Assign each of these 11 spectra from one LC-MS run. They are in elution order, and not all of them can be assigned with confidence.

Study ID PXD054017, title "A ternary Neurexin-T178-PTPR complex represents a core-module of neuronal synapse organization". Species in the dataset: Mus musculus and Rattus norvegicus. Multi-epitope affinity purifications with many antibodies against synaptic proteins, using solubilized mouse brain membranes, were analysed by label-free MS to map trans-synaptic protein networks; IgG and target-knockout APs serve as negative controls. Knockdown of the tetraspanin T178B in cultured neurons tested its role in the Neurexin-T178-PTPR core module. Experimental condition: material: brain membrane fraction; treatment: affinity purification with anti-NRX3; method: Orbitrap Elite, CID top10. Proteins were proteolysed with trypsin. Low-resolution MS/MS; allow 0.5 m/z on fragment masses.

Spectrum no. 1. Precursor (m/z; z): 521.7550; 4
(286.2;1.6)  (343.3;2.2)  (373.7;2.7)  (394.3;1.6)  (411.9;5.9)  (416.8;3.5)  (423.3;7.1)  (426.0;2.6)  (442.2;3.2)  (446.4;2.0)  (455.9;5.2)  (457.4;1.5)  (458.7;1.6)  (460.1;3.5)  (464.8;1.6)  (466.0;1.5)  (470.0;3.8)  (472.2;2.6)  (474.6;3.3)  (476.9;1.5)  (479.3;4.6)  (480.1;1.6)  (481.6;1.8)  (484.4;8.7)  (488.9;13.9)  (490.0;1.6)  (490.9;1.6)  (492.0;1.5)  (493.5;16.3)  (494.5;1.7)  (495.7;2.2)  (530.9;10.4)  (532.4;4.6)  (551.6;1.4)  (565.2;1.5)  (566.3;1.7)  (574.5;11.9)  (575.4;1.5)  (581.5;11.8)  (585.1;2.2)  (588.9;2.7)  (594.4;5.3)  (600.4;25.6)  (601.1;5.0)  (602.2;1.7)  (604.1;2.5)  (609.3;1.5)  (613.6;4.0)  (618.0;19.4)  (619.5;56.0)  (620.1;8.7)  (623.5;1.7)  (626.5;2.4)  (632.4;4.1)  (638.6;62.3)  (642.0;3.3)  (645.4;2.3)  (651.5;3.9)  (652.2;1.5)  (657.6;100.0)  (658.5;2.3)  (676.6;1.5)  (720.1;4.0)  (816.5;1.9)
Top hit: GGGGGGFRGFSSGSAVVS(+27.99)GGSRR
ID confidence: about even, 55%
Other contenders: GGGGGGFRGFSSGSAVVSGGS(+27.99)RR (less likely, 30%)
The fragments leave the site open.
Fragment ions, taking the likeliest candidate: {"y11^2": 530.9, "y12^2 +S": 574.5, "y13^2 +S": 618.0, "y17^3": 581.5, "y18^3 +G": 600.4, "y19^3 +G": 619.5, "y20^3 +G": 638.6, "y21^3 +G": 657.6, "b6": 343.3, "b15^2": 620.1, "b7-H2O": 472.2}

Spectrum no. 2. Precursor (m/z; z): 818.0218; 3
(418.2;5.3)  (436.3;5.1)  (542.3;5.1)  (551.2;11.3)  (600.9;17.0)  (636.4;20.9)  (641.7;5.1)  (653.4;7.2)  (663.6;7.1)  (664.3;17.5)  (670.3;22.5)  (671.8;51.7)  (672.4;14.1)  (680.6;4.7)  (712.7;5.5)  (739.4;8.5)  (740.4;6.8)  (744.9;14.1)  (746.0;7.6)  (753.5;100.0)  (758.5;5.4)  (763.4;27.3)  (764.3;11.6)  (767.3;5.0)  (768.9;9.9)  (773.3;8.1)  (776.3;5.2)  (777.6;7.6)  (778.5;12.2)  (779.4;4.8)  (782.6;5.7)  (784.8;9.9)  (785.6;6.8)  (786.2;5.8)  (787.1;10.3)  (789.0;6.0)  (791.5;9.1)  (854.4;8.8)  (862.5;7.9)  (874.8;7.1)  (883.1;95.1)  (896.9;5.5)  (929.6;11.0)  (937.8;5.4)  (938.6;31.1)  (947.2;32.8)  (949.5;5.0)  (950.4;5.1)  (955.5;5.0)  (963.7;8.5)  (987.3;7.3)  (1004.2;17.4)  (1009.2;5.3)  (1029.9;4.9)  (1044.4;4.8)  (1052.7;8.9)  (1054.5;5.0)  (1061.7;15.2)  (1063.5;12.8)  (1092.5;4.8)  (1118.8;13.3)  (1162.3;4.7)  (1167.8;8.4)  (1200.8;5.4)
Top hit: ESNS(+27.99)NQC(+57.02)VYAAHNSVVIDEC(+57.02)K
ID confidence: more likely than not, 80%
Other contenders: ES(+27.99)NSNQC(+57.02)VYAAHNSVVIDEC(+57.02)K (less likely, 5%)
The fragments leave the site open.
Fragment ions, taking the likeliest candidate: {"y4": 551.2, "y5 +I": 664.3, "y6 +V": 763.4, "y7 +V": 862.5, "y8 +S": 949.5, "y9 +N": 1063.5, "y10^2 +H": 600.9, "y11^2 +A": 636.4, "y12^2 +A": 671.8, "y13^2 +Y": 753.5, "y15^2 +C(+57.02)V": 883.1, "y16^2 +Q": 947.2, "y17^2 +N": 1004.2, "y18^2 +S(+27.99)": 1061.7, "y19^2 +N": 1118.8, "b18^2": 1009.2, "y18-H2O^2": 1052.7, "b5-H2O": 542.3, "b6-H2O": 670.3, "b9-H2O": 1092.5, "y6 13C": 764.3}

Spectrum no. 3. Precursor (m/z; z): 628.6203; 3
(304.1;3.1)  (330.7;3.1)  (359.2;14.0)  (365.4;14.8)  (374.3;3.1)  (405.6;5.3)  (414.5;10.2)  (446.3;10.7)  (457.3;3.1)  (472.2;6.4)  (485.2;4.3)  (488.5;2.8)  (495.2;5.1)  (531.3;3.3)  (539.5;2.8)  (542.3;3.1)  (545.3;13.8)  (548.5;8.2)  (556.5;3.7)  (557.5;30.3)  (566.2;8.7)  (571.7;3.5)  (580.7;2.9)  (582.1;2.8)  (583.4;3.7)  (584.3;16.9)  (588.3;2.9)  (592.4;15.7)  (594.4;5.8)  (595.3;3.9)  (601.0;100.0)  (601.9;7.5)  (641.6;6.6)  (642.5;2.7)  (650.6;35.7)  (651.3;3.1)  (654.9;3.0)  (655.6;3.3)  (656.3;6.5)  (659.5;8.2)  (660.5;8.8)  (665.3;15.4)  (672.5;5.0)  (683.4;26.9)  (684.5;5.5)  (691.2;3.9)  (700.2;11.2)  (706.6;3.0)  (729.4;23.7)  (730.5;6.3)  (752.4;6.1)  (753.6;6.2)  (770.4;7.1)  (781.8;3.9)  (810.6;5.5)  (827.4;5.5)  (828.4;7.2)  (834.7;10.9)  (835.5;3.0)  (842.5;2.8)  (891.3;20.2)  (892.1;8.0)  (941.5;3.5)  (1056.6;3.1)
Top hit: ASYYVVSGNDPAN(+0.98)GEPSR
ID confidence: almost certain, 98%
Fragment ions: {"y3 +PSR": 359.2, "y5 +GE": 545.3, "y6 +N(+0.98)": 660.5, "y8 +PA": 828.4, "y9^2 +D": 472.2, "y11^2 +GN": 557.5, "y12^2 +S": 601.0, "y13^2 +V": 650.6, "y14^2 +V": 700.2, "y15^2 +Y": 781.8, "b4": 485.2, "b5 +V": 584.3, "b6 +V": 683.4, "b7 +S": 770.4, "b8 +G": 827.4, "b9 +N": 941.5, "b10 +D": 1056.6, "y12-H2O^2": 592.4, "b3-H2O": 304.1, "b5-H2O": 566.2, "b6-H2O": 665.3, "b7-H2O": 752.4, "b6 13C": 684.5}

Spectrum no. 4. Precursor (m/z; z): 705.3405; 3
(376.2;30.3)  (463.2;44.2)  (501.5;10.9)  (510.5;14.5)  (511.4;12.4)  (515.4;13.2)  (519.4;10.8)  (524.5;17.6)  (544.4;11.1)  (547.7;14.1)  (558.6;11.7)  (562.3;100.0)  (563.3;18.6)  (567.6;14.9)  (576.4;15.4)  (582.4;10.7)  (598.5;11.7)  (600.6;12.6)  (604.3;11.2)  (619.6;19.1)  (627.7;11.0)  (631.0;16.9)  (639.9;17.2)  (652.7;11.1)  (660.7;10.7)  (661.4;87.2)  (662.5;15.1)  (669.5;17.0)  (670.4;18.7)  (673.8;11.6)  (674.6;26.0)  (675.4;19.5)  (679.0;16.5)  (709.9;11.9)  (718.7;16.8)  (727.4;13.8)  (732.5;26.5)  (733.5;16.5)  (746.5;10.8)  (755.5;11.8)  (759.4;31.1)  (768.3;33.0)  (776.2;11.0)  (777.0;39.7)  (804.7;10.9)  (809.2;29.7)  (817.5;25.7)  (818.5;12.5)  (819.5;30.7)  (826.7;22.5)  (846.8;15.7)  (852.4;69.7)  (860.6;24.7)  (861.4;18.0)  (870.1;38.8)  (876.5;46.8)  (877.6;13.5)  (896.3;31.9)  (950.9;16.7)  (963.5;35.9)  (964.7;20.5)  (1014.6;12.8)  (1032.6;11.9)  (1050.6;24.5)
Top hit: GRGGGGGGFR(+0.98)GFSSGSAVVSGGSR
ID confidence: about even, 40%
Fragment ions: {"y4": 376.2, "y5 +S": 463.2, "y6 +V": 562.3, "y7 +V": 661.4, "y8 +A": 732.5, "y9 +S": 819.5, "y10 +G": 876.5, "y11 +S": 963.5, "y12 +S": 1050.6, "y22^2": 950.9, "b13^2": 576.4, "b17^2": 727.4, "b18^2 +V": 777.0, "b19^2 +V": 826.7, "b20^2 +S": 870.1, "y6 13C": 563.3, "y7 13C": 662.5, "y10 13C": 877.6, "y11 13C": 964.7}

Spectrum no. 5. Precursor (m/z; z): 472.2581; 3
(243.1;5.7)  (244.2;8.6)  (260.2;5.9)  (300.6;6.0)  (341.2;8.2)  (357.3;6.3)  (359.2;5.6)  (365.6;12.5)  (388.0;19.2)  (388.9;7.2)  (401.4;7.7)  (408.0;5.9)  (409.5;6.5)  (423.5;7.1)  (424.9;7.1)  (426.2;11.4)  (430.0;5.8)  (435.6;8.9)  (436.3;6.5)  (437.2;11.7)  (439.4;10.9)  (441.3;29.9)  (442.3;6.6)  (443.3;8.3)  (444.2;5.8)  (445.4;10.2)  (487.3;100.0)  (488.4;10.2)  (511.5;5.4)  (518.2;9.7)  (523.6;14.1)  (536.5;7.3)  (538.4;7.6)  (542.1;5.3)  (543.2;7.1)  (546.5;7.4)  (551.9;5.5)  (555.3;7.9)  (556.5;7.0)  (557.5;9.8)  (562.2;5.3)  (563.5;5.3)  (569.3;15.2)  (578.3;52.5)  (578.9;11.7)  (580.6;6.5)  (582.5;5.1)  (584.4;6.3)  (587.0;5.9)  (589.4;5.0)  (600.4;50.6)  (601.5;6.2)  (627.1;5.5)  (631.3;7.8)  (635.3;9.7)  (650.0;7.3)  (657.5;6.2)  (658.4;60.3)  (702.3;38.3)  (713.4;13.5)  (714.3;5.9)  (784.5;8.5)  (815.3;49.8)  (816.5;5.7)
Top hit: VC(+57.02)EEIAIIPS(+27.99)KK
ID confidence: more likely than not, 75%
Other contenders: VC(+57.02)EEIAIIPSK(+27.99)K (less likely, 15%)
The fragments leave the site open.
Fragment ions, taking the likeliest candidate: {"y4": 487.3, "y4^2": 244.2, "y5 +I": 600.4, "y6 +I": 713.4, "y6^2": 357.3, "y7 +A": 784.5, "y10^2 +EEI": 578.3, "y11^2 +C(+57.02)": 658.4, "y11^3": 439.4, "b2 +VC(+57.02)": 260.2, "b4 +EE": 518.2, "b5 +I": 631.3, "b6 +A": 702.3, "b7 +I": 815.3, "y10-H2O^2": 569.3, "y4 13C": 488.4, "y5 13C": 601.5, "y6 13C": 714.3, "b7 13C": 816.5}

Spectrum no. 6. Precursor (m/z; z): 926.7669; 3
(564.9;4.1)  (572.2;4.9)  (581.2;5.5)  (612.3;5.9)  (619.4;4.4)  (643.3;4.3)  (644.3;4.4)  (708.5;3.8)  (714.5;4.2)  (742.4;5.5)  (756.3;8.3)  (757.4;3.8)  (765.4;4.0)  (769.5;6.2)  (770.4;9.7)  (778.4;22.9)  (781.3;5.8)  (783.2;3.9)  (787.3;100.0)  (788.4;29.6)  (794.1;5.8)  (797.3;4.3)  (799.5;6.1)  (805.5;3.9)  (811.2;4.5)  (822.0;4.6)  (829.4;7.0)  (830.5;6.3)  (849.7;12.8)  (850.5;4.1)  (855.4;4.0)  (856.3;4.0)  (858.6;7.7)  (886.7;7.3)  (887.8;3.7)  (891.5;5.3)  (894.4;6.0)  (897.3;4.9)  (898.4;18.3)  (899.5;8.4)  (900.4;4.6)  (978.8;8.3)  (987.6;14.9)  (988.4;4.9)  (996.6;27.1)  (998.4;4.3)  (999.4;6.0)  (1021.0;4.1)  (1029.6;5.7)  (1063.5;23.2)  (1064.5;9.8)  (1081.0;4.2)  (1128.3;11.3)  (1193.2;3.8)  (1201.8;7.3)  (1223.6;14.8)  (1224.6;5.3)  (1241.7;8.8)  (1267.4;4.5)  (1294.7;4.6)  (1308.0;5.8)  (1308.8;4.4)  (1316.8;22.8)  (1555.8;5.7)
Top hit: AYHEQLSVAEIT(+27.99)NAC(+57.02)FEPANQMVK
ID confidence: highly likely, 85%
Fragment ions: {"y5": 619.4, "y7 +PA": 787.3, "y9 +FE": 1063.5, "y10 +C(+57.02)": 1223.6, "y11 +A": 1294.7, "b6": 742.4, "b7 +S": 829.4, "b9 +VA": 999.4, "b11 +EI": 1241.7, "b14 +T(+27.99)NA": 1555.8, "b14^2": 778.4, "b15^2 +C(+57.02)": 858.6, "b17^2 +FE": 996.6, "b23^2": 1316.8, "y7-NH3": 770.4, "y8-H2O": 898.4, "b17-H2O^2": 987.6, "b10 or b20-H2O^2": 1128.3, "y7 13C": 788.4, "y8-H2O 13C": 899.5, "y9 13C": 1064.5}

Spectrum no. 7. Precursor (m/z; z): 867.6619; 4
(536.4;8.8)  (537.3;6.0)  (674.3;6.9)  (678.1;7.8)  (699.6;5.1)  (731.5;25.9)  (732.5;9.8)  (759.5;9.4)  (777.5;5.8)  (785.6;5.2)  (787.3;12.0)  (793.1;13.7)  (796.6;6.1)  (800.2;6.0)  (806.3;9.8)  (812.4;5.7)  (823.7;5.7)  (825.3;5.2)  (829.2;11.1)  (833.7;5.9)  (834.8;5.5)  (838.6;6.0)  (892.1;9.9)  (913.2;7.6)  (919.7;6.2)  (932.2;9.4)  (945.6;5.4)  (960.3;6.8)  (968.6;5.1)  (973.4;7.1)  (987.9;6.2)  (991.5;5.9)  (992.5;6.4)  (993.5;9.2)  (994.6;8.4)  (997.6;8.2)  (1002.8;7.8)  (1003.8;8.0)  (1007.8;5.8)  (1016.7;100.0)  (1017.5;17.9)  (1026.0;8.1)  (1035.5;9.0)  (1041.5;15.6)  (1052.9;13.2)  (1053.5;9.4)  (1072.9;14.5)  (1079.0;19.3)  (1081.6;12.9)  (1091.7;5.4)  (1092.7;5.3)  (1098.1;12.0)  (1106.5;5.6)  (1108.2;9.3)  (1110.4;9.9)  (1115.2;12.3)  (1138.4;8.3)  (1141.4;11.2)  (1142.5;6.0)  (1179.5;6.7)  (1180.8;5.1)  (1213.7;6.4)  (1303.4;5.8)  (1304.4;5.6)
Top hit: KEAESC(+57.02)DC(+57.02)LQGFQLTHSLGGGTGS(+27.99)GMGTLLISK
ID confidence: more likely than not, 70%
Other contenders: KEAESC(+57.02)DC(+57.02)LQGFQLTHSLGGGT(+27.99)GSGMGTLLISK (less likely, 10%)
The fragments leave the site open.
Fragment ions, taking the likeliest candidate: {"y6": 674.3, "y7 +G": 731.5, "y9 +GM": 919.7, "y11 +GS(+27.99)": 1091.7, "b18^2": 1052.9, "b19^2 +G": 1081.6, "b20^2 +G": 1110.4, "b21^2 +G": 1138.4, "b21^3": 759.5, "b27^3": 932.2, "b29^3 +TL": 1003.8, "b31^3 +LI": 1079.0, "y10-H2O": 1016.7, "y23-H2O^2": 1115.2, "y7 13C": 732.5, "y10-H2O 13C": 1017.5}

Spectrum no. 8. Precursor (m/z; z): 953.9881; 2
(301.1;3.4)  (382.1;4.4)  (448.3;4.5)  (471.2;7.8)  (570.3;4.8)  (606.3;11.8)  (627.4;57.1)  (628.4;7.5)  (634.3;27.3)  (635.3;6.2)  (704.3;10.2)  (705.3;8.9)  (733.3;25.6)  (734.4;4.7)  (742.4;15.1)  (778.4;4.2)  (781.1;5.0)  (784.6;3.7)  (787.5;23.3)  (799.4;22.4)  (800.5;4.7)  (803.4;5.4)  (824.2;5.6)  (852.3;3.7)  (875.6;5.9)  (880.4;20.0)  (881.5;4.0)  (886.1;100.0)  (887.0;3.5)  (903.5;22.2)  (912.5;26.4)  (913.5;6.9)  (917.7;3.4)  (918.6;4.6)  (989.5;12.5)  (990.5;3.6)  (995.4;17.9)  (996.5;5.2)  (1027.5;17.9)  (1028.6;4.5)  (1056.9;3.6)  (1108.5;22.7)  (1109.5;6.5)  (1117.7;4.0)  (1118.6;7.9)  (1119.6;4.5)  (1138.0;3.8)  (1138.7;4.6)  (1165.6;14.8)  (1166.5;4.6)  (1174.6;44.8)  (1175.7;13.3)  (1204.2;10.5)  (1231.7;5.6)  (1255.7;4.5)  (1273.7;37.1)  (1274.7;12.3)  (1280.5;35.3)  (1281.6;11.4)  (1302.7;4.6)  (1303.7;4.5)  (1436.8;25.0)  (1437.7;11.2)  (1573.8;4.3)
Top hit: GYIHYVFDLGN(+0.98)GPNVIK
ID confidence: almost certain, 99%
Fragment ions: {"y5": 570.3, "y6 +G": 627.4, "y7 +N(+0.98)": 742.4, "y8 +G": 799.4, "y9 +L": 912.5, "y10 +D": 1027.5, "y11 +F": 1174.6, "y12 +V": 1273.7, "y13 +Y": 1436.8, "y14 +H": 1573.8, "y14^2": 787.5, "b4": 471.2, "b5 +Y": 634.3, "b6 +V": 733.3, "b7 +F": 880.4, "b8 +D": 995.4, "b9 +L": 1108.5, "b10 +G": 1165.6, "b11 +N(+0.98)": 1280.5, "y12-H2O": 1255.7, "a5": 606.3, "a7": 852.3, "y6 13C": 628.4, "b5 13C": 635.3, "b6 13C": 734.4, "y8 13C": 800.5, "b7 13C": 881.5, "y9 13C": 913.5, "b8 13C": 996.5, "y10 13C": 1028.6, "b9 13C": 1109.5, "b10 13C": 1166.5, "y11 13C": 1175.7, "y12 13C": 1274.7, "b11 13C": 1281.6, "y13 13C": 1437.7}

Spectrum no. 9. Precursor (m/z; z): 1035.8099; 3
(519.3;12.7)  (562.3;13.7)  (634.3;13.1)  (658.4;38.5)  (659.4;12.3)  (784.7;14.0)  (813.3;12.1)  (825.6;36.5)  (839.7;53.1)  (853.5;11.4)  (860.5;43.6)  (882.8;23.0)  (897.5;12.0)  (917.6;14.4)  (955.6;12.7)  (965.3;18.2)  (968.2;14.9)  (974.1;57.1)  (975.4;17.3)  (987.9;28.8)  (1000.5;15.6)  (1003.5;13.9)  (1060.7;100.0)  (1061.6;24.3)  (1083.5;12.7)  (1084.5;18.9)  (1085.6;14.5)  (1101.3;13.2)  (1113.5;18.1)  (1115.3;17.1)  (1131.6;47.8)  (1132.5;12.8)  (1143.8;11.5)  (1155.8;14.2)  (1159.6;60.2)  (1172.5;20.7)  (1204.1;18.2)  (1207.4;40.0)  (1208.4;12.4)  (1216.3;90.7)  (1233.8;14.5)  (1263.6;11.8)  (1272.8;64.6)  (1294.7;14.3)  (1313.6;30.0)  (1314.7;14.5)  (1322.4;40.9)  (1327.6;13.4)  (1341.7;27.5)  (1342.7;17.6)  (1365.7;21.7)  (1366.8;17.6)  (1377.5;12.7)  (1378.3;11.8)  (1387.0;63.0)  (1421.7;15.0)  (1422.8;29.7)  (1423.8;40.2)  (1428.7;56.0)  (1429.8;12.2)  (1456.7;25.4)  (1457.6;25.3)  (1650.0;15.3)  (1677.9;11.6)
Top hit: FWEVISDEHGIDPS(+27.99)GNYVGDSDLQLER
ID confidence: about even, 50%
Other contenders: FWEVISDEHGIDPSGNYVGDS(+27.99)DLQLER (less likely, 15%); FWEVIS(+27.99)DEHGIDPSGNYVGDSDLQLER (less likely, 5%)
The fragments leave the site open.
Fragment ions, taking the likeliest candidate: {"y5": 658.4, "y7 +SD": 860.5, "y8 +D": 975.4, "y10 +VG": 1131.6, "y11 +Y": 1294.7, "y15": 1677.9, "y15^2": 839.7, "y20^2": 1115.3, "y22^2 +SD": 1216.3, "y23^2 +I": 1272.8, "y24^2 +V": 1322.4, "y25^2 +E": 1387.0, "b4": 562.3, "b11": 1313.6, "b12 +D": 1428.7, "b17^2": 987.9, "y23-H2O^2": 1263.6, "y21^2 or a10": 1172.5, "y5 13C": 659.4, "y10 13C": 1132.5, "b11 13C": 1314.7, "b12 13C": 1429.8}

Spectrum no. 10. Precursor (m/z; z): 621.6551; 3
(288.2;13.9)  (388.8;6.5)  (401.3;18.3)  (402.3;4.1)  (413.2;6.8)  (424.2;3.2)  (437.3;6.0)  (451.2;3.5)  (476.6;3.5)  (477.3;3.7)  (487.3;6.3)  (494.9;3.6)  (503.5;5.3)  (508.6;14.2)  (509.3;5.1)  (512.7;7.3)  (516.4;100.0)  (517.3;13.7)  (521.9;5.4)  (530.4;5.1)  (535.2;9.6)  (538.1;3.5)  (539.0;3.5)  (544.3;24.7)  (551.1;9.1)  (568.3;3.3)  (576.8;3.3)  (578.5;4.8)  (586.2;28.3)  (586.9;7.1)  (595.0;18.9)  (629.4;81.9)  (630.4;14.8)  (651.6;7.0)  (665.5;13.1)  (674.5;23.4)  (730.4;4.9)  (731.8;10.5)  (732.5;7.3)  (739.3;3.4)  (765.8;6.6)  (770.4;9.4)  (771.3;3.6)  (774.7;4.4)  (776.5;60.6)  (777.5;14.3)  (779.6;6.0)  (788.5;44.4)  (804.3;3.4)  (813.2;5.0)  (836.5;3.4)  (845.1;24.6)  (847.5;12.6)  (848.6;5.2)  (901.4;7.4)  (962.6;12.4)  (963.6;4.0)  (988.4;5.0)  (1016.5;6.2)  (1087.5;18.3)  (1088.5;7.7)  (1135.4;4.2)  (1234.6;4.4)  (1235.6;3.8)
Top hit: KNDEVS(+27.99)SLDAFLDLIR
ID confidence: about even, 45%
Other contenders: KNDEVSS(+27.99)LDAFLDLIR (about even, 45%)
The fragments leave the site open.
Fragment ions, taking the likeliest candidate: {"y2 +IR": 288.2, "y3 +L": 401.3, "y4 +D": 516.4, "y5 +L": 629.4, "y6 +F": 776.5, "y6^2": 388.8, "y7 +A": 847.5, "y7^2": 424.2, "y8 +D": 962.6, "b4": 487.3, "b5 +V": 586.2, "b8 +S(+27.99)SL": 901.4, "b8^2": 451.2, "b9 +D": 1016.5, "b9^2": 508.6, "b10 +A": 1087.5, "b10^2": 544.3, "b11 +F": 1234.6, "b12^2 +L": 674.5, "b13^2 +D": 731.8, "b14^2 +L": 788.5, "b15^2 +I": 845.1, "b5-H2O": 568.3, "b7-H2O": 770.4, "b10-H2O^2": 535.2, "b12-H2O^2": 665.5, "y3 13C": 402.3, "y4 13C": 517.3, "y5 13C": 630.4, "y6 13C": 777.5, "y7 13C": 848.6, "y8 13C": 963.6, "b10 13C": 1088.5, "b11 13C": 1235.6}

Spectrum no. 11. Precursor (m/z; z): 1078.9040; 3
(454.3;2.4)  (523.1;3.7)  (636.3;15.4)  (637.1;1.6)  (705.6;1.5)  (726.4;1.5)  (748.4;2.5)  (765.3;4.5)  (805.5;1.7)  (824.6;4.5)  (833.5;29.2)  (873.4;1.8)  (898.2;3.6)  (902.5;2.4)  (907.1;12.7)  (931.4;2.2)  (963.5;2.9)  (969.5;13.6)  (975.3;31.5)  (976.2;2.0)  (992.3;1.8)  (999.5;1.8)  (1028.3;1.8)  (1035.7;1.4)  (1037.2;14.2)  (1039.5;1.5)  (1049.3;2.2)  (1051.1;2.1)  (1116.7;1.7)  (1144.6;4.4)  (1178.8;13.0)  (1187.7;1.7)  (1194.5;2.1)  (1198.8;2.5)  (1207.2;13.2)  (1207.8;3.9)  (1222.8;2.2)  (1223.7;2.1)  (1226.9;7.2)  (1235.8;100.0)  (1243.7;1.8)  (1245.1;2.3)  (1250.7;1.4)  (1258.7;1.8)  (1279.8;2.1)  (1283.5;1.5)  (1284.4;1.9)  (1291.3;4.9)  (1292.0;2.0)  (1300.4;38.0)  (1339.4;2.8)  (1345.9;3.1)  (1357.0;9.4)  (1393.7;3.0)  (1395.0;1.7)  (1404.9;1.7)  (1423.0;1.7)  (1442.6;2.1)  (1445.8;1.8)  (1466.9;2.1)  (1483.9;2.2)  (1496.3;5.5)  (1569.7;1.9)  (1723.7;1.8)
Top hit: C(+57.02)PAPN(-17.03)LEGGPSVFIFPPNIKDVLMISLTPK
ID confidence: more likely than not, 70%
Fragment ions: {"y8": 902.5, "y15^2": 833.5, "y16^2 +F": 907.1, "y18^2 +FI": 1037.2, "y21^2 +PSV": 1178.8, "y22^2 +G": 1207.2, "y23^2 +G": 1235.8, "y24^2 +E": 1300.4, "y25^2 +L": 1357.0, "y27^3 +PN(-17.03)": 969.5, "b5": 523.1, "b6 +L": 636.3, "b7 +E": 765.3, "b15": 1569.7, "b25^2": 1345.9, "b28^2 +SLT": 1496.3, "y24-H2O^2": 1291.3, "b12-H2O": 1144.6, "b20-H2O^2": 1051.1, "b6 13C": 637.1}